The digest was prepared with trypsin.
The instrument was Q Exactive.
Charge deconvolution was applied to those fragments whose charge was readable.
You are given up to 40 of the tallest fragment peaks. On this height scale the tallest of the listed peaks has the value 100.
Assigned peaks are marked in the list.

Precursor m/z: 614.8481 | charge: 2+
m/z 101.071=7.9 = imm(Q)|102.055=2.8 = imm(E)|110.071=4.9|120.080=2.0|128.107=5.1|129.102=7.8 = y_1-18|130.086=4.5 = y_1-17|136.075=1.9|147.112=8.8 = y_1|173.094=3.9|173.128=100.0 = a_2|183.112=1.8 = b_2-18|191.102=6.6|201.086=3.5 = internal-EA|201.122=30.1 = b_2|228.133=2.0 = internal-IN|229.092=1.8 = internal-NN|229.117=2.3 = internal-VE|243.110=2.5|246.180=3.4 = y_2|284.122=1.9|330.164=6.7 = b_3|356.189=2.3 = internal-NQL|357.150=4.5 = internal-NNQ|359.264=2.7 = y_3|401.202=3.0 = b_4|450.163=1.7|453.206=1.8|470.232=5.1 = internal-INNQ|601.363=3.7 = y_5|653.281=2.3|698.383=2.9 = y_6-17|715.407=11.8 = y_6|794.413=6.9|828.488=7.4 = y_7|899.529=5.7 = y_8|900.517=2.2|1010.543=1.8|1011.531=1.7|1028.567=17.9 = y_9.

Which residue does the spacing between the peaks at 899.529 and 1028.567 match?
A residue mass of 129.043, that of glutamate (E), matches the observed gap of 129.038.

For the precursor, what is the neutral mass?
Using (m/z − 1.00728) × 2, the mass is 1227.682 Da.

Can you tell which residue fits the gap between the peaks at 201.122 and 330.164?
Peak-to-peak difference 129.042; matches glutamate (E), residue mass 129.043.

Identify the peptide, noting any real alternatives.
TVEAINNQLVK 99%

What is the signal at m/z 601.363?
m/z 601.363 is due to y_5, that is, the last 5 residues (NQLVK), charge 1+.

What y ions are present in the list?
y1, y2, y3, y5, y6, y7, y8 and y9.

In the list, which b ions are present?
b2, b3 and b4.